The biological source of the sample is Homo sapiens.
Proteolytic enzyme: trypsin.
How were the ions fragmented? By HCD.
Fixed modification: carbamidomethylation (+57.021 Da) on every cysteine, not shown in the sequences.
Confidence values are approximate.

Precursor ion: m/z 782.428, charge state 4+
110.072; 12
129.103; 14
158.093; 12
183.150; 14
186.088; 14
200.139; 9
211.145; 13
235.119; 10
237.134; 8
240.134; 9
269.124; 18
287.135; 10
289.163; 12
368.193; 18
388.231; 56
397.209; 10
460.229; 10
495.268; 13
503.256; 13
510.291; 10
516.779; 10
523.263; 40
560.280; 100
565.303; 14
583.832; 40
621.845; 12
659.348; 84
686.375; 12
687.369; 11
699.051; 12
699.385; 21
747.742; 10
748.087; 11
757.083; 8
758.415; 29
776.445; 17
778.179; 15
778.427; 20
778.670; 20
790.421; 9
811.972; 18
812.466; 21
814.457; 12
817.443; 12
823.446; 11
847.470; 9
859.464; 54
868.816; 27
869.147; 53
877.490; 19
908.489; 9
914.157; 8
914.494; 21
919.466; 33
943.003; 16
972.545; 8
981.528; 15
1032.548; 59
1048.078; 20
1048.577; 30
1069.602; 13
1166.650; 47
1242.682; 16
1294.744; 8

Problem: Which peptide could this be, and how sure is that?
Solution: NATVHPGLELPLMMAKEKPPITVVGDVGGR
Match confidence: high, 99%

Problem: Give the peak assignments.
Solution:
m/z 560.280: y6
m/z 659.348: y7
m/z 1032.548: b10
m/z 388.231: y4
m/z 859.464: y9
m/z 869.147: y25+++ isotope
m/z 1166.650: y12
m/z 523.263: b5
m/z 583.832: y12++
m/z 919.466: b9
m/z 1048.577: y20++ isotope
m/z 758.415: y8
m/z 868.816: y25+++
m/z 812.466: y16++ isotope
m/z 699.385: y20+++ isotope
m/z 914.494: y26+++
m/z 778.427: precursor-NH3++++ isotope
m/z 1048.078: y20++
m/z 877.490: y17++
m/z 269.124: b3-H2O
m/z 368.193: b4-H2O
m/z 811.972: y16++
m/z 776.445: y15++
m/z 943.003: y18++
m/z 1242.682: b12
m/z 778.179: precursor-NH3++++
m/z 565.303: b11++
m/z 186.088: b2
m/z 183.150: int(LP-CO)
m/z 495.268: a5
m/z 211.145: int(LP)
m/z 503.256: y5
m/z 1069.602: y11
m/z 110.072: imm H
m/z 289.163: y3
m/z 699.051: y20+++
m/z 621.845: b12++
m/z 158.093: a2
m/z 687.369: b13++
m/z 823.446: b23+++
m/z 397.209: int(PGLE)
m/z 287.135: b3
m/z 510.291: int(PGLEL)
m/z 460.229: b9++
m/z 235.119: int(HP)
m/z 516.779: b10++
m/z 200.139: int(AK)
m/z 790.421: b8
m/z 972.545: y10
m/z 1294.744: y13
m/z 237.134: int(VH)

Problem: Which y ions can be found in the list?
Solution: y3, y4, y5, y6, y7, y8, y9, y10, y11, y12, y13, y15, y16, y17, y18, y20, y25 and y26.

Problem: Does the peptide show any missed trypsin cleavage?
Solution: 1 in total, after K16.

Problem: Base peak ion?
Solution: The peak at m/z 560.280 is assigned to y6, which represents the last 6 residues (GDVGGR), charge 1+.